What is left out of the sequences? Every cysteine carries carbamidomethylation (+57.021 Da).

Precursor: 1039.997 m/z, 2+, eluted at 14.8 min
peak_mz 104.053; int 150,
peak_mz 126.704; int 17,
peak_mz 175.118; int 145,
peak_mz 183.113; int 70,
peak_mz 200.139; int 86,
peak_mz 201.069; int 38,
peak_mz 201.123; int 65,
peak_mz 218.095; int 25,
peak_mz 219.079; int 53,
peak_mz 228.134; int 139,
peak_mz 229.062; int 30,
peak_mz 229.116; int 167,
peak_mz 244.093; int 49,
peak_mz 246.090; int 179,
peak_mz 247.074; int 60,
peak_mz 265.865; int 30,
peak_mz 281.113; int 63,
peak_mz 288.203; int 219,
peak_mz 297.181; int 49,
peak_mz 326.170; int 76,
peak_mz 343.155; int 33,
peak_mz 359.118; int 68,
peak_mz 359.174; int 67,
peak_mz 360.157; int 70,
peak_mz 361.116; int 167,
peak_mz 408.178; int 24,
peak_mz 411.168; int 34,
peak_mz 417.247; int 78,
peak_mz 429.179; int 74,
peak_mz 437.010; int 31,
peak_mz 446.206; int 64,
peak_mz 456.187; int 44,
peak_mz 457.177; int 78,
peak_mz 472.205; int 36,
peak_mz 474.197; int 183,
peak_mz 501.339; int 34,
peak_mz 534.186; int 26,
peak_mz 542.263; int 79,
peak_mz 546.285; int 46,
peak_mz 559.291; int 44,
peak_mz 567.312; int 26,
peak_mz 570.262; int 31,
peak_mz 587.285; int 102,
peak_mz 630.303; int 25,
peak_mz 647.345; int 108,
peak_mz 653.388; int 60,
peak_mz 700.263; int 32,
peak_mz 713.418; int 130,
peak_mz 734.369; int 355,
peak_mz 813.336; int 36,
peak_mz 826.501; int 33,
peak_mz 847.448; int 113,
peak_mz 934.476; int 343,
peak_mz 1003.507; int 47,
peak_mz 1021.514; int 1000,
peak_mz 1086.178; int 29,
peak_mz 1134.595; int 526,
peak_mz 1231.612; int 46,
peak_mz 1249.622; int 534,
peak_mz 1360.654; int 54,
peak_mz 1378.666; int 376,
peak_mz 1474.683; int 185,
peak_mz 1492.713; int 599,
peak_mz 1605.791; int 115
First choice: LDMNLNEDISSLSTEELR (low); LDMNLNEDLSSLSTEELR (low)
Mass alone cannot separate the I and L versions.
Assignments under the best match:
ion	m/z
y1	175.118
y2	288.203
y3	417.247
y4	546.285
y6	734.369
y7	847.448
y8	934.476
y9	1021.514
y10	1134.595
y11	1249.622
y12	1378.666
y13	1492.713
y14	1605.791
b2	229.116
b3	360.157
b4	474.197
b5	587.285
y5-NH3	630.303
y9-H2O	1003.507
y10-NH3^2+	559.291
y11-H2O	1231.612
y12-H2O	1360.654
y13-H2O	1474.683
b4-H2O	456.187
b4-NH3	457.177
b5-NH3	570.262
b7-NH3	813.336
a2	201.123
a4	446.206
internal NL-CO	200.139
internal MN-CO	218.095
internal DM-CO	219.079
internal NL	228.134
internal NE	244.093
internal MN	246.090
internal DM	247.074
internal NED	359.118
internal MNL	359.174
internal DMN	361.116
internal LNED	472.205
imm(M)	104.053

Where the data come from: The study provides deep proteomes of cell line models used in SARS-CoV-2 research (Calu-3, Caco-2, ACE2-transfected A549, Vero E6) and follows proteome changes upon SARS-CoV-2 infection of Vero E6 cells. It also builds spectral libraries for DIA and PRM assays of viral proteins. The sample: material: cells. The digest was prepared with trypsin. Measurements were performed with Orbitrap Fusion Lumos as the instrument.